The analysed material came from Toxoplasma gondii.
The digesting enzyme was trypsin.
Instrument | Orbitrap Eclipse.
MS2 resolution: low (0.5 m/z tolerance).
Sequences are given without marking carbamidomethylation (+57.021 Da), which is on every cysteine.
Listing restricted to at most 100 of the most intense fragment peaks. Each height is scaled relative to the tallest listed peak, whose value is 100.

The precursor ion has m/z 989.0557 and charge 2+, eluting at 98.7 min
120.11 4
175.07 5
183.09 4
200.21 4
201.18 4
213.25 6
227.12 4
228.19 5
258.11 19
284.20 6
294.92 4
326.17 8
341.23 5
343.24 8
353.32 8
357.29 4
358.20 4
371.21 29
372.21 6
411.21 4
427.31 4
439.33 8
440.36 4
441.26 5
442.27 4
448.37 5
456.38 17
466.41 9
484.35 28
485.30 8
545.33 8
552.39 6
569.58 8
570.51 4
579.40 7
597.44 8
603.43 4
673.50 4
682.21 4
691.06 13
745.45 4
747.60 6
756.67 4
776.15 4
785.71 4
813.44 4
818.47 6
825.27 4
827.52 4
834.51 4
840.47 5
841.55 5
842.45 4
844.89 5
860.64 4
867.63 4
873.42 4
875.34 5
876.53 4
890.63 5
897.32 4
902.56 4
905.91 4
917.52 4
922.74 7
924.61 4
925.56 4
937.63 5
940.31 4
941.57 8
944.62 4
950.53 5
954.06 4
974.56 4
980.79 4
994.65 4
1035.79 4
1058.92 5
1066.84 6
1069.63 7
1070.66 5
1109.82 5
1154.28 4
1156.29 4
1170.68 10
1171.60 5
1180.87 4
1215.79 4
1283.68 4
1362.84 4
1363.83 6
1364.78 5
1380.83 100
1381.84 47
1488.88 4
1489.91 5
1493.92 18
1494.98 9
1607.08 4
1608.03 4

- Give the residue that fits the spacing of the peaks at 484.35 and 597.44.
  The distance between the peaks is 113.09, which fits the residue mass of leucine or isoleucine (L/I), 113.08.

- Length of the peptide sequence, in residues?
  Length: 19 residues.

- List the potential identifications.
  SGLLLLPLTQTSFSSVASR
P(correct): 99%
Lower-ranked matches: none

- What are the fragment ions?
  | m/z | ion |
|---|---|
| 120.11 | F immonium |
| 258.11 | b3 |
| 343.24 | a4 |
| 353.32 | b4-H2O |
| 371.21 | b4 |
| 372.21 | b4 M+1 |
| 456.38 | a5 |
| 466.41 | b5-H2O |
| 484.35 | b5 |
| 485.30 | b5 M+1 |
| 569.58 | a6 |
| 579.40 | b6-H2O |
| 597.44 | b6 |
| 691.06 | y13^2 |
| 840.47 | y8 |
| 890.63 | b9-H2O |
| 924.61 | y9-NH3 |
| 941.57 | y9 |
| 1069.63 | y10 |
| 1070.66 | y10 M+1 |
| 1109.82 | a11 |
| 1170.68 | y11 |
| 1171.60 | y11 M+1 |
| 1283.68 | y12 |
| 1362.84 | y13-H2O |
| 1363.83 | y13-NH3 |
| 1364.78 | y13-NH3 M+1 |
| 1380.83 | y13 |
| 1381.84 | y13 M+1 |
| 1493.92 | y14 |
| 1494.98 | y14 M+1 |

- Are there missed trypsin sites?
  Missed cleavages: none.

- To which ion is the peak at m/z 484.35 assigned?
  m/z 484.35 represents b5, namely the first 5 residues (SGLLL), charge 1+.

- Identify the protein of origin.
  Uncharacterized protein (TGME49_223270, S8GEL4), residues 1237 to 1255.

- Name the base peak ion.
  The peak at m/z 1380.83 belongs to y13, i.e. the last 13 residues (PLTQTSFSSVASR), charge 1+.